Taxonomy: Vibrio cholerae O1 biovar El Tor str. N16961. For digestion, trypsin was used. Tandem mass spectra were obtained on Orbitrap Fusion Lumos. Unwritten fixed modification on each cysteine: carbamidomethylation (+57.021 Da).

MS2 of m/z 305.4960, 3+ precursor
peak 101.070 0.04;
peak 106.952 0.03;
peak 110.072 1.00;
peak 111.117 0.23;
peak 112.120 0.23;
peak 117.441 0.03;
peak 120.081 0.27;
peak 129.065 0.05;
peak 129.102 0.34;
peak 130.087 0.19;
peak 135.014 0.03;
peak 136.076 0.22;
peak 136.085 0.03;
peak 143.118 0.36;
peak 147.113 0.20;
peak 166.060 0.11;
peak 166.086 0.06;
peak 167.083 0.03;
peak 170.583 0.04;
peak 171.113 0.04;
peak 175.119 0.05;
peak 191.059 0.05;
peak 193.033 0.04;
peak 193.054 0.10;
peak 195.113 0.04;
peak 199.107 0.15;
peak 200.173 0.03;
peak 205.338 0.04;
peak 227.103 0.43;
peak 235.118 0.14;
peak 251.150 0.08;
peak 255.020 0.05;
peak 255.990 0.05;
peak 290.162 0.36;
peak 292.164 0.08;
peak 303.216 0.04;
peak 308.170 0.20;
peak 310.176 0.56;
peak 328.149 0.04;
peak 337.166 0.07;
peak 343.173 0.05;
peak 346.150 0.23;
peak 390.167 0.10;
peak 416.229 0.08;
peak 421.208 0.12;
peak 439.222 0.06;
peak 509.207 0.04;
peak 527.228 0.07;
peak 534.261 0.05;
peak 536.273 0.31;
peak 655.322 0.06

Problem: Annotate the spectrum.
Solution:
147.113	y1 +K
310.176	y2 +Y
439.222	y3 +E
536.273	y4 +P
337.166	y5++ +H
129.065	b2 +AG
129.102	y1-H2O
130.087	y1-NH3
292.164	y2-H2O
421.208	y3-H2O
655.322	y5-H2O
101.070	a2
308.170	internal-GIH
390.167	internal-PEY
527.228	internal-HPEY
110.072	immonium H
136.076	immonium Y

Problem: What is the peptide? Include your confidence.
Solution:
* AGIHPEYK - high, 99%